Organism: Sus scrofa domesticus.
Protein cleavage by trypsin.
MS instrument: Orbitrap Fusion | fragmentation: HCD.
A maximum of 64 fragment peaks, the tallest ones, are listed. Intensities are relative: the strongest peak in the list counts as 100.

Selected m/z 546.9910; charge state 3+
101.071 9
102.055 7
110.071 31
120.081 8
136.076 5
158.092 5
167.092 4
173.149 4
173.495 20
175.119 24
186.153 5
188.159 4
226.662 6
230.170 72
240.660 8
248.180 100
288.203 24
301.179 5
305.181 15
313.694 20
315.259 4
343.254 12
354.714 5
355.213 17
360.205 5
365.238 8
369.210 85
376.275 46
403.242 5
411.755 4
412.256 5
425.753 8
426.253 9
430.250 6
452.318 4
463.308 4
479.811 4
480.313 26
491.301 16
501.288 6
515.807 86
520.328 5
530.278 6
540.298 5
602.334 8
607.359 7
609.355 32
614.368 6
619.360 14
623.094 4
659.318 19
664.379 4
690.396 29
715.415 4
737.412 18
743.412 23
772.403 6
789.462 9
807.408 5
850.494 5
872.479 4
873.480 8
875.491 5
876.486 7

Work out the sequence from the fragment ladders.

The precursor has m/z 546.9910 and charge 3+, which gives a neutral mass of 1637.951 Da.

In the y series, reading runs from the C-terminus and begins at water plus a proton (19.018):
y1 376.275: +357.257 = K(+229.16)
y2 491.301: +115.026 = D
y3 619.360: +128.059 = Q
y4 690.396: +71.036 = A
y5 789.462: +99.066 = V
From the last y ion to the intact peptide (MH+): 849.50 = an open gap

Here is the b series, read from the N-terminus and starting from a proton (1.007):
b1 343.254: +342.247 = L/I with the terminal +229.16
b2 480.313: +137.059 = H
b3 609.355: +129.042 = E
b4 737.412: +128.057 = Q
b5 850.494: +113.082 = L/I

Peptide match [TMT6plex]-LHEQLVAQDK[TMT6plex]; calc. mass 1637.951 Da. Telling L from I takes more than these masses.

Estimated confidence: 0.99
Explained peaks:
y7^2 515.807
b4^2 369.210
whole tag 230.170
y1 376.275
b3 609.355
imm(H) 110.071
y4 690.396
b2 480.313
b4 737.412
y2 491.301
b3^2 305.181
y3 619.360
b1 343.254
y5 789.462
imm(Q) 101.071
b2^2 240.660
y3-NH3 602.334
b5^2 425.753
imm(E) 102.055
b4-H2O^2 360.205
b5 850.494
y3-H2O^2 301.179
internal-QLVA 412.256
a1 315.259
a2 452.318